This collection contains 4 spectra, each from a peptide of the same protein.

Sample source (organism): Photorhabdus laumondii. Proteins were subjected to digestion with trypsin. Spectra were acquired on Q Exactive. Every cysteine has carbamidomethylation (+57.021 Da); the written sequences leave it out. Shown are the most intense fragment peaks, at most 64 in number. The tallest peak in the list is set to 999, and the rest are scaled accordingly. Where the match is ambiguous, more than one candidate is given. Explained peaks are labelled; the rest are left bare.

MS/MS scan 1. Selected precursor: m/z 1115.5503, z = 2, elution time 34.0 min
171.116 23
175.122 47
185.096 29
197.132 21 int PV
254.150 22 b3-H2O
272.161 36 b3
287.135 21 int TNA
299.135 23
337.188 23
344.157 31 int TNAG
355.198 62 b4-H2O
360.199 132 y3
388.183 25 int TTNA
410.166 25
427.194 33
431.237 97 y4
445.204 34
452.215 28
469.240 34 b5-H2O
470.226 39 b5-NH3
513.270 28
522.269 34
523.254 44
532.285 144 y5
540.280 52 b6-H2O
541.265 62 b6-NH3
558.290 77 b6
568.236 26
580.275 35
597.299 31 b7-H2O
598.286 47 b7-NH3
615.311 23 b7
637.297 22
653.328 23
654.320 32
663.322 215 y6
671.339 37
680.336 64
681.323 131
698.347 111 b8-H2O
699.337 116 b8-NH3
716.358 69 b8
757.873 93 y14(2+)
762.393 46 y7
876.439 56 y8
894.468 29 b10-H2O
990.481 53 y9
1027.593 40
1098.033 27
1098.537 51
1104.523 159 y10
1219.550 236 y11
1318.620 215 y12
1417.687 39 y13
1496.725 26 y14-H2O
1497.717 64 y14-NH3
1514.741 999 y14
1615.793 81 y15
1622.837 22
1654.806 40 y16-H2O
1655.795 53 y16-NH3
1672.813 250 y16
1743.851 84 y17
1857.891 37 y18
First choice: GLTTNAGTPVVDNNNVMTAGQR - 99%

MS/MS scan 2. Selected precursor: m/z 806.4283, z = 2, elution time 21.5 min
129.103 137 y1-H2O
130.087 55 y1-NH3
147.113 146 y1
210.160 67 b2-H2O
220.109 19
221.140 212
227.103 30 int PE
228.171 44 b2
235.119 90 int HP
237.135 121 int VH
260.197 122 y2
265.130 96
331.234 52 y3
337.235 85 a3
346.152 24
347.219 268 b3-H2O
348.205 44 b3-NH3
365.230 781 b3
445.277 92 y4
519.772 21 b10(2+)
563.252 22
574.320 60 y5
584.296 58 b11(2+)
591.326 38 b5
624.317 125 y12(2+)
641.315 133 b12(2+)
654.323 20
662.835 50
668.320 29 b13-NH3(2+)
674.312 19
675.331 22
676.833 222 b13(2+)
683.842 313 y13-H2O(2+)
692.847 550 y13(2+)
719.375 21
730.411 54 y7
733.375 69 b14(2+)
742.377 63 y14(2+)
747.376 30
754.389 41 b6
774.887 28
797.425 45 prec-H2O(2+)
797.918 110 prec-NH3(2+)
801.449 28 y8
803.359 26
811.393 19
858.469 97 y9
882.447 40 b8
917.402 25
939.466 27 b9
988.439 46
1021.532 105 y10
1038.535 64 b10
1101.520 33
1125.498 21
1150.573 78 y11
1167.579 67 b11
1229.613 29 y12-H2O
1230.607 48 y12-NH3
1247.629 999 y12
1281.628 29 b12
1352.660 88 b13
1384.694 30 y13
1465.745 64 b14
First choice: KVHPEYGAGVENALK - 99%

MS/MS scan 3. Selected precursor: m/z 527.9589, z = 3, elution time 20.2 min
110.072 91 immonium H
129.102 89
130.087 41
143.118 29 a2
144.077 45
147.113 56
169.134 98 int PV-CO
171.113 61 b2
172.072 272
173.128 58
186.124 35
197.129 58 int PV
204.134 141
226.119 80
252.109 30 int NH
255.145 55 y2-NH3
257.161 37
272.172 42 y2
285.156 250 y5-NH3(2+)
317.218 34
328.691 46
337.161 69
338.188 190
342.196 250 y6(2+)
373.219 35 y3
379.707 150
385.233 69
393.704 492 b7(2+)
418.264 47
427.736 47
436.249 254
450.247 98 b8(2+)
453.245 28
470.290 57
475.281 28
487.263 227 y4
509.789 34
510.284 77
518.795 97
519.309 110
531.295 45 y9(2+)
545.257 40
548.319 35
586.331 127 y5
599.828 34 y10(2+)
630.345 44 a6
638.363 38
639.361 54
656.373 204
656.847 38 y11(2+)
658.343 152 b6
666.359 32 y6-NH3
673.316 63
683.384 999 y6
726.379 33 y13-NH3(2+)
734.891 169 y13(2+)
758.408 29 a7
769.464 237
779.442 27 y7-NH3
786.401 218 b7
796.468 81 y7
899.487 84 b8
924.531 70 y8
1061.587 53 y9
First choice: LGVNHHQIPVNTPR - 99%
Probably co-isolated: NGIIHTTIGK (2+), giving y1 147.11, b2 172.07, y2 204.13, y3 317.22, y4 418.26, y5 519.31, y6 656.37, y7 769.46

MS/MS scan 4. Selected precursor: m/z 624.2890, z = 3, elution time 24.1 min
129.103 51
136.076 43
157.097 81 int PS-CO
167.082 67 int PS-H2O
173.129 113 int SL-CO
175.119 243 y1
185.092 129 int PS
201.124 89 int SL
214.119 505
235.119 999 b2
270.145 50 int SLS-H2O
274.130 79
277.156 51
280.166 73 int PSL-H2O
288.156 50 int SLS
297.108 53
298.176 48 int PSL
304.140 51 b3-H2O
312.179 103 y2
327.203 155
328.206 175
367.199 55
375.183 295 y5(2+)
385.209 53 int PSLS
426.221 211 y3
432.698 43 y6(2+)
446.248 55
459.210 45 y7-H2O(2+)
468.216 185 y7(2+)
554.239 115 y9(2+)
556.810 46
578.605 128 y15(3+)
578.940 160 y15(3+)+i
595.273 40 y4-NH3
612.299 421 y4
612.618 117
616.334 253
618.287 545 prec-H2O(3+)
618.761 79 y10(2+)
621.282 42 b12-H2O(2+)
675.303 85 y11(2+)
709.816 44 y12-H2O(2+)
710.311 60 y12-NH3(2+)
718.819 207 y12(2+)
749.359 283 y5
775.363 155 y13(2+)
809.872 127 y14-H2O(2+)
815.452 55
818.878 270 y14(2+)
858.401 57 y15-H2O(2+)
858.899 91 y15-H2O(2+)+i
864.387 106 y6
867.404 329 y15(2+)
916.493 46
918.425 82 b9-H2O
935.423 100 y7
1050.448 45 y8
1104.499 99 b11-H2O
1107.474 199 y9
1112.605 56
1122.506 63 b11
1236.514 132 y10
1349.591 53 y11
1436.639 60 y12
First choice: HPSLSLEGDADHWNHR - 99%

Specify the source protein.
Catalase (GPY51_13850, A0A6L9JQA5).

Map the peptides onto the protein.
GLTTNAGTPVVDNNNVMTAGQR (5-26), LGVNHHQIPVNTPR (345-358), HPSLSLEGDADHWNHR (398-413), KVHPEYGAGVENALK (462-476).

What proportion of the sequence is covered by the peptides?
Coverage by residue: 67 of 480 (14%).